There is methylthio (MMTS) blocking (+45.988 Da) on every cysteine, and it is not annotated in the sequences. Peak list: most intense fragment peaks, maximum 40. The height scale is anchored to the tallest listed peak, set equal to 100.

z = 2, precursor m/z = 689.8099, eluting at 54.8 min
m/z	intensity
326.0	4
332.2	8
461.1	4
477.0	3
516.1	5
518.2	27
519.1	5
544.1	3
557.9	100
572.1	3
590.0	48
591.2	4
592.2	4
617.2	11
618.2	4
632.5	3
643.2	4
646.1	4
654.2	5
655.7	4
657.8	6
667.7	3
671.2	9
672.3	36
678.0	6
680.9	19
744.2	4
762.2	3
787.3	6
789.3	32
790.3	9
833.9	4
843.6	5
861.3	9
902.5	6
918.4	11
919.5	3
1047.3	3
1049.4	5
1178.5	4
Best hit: DCPVEPNAAFAAK
Posterior probability: 0.90
Elemental formula: C59H91N15O19S2
Mass error: -0.3 ppm
Explained intensity: 53%
Bonds covered: 4 of 12
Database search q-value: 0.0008
Protein: Glutamate dehydrogenase (gdh-1, Q23621)
Species: Caenorhabditis elegans
Peak identities: y8 = 789.3, y9 = 918.4, y11^2 = 557.9, y12^2 = 632.5, b4 = 461.1, b5 = 590.0, b5-H2O = 572.1, precursor-H2O^2 = 680.9, y8 M+1 = 790.3, y9 M+1 = 919.5

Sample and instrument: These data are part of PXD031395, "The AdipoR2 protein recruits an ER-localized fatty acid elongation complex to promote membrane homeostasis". Species in the dataset: Caenorhabditis elegans and Homo sapiens. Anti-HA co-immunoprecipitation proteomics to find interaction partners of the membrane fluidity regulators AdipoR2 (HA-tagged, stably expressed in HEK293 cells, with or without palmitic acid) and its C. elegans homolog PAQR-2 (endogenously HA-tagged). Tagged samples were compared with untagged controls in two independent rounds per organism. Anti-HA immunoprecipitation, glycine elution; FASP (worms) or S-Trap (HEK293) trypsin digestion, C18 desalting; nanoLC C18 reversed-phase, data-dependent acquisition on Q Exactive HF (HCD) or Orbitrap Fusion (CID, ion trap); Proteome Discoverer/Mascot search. Conditions of this sample: material: whole worms; genotype: HA::PAQR-2 (endogenous tag); extract: anti-HA immunoprecipitate; method: Orbitrap Fusion, CID ion trap. The protein sample was treated with trypsin for digestion. Frag. method: CID. Fragment m/z values are accurate only to about 0.5.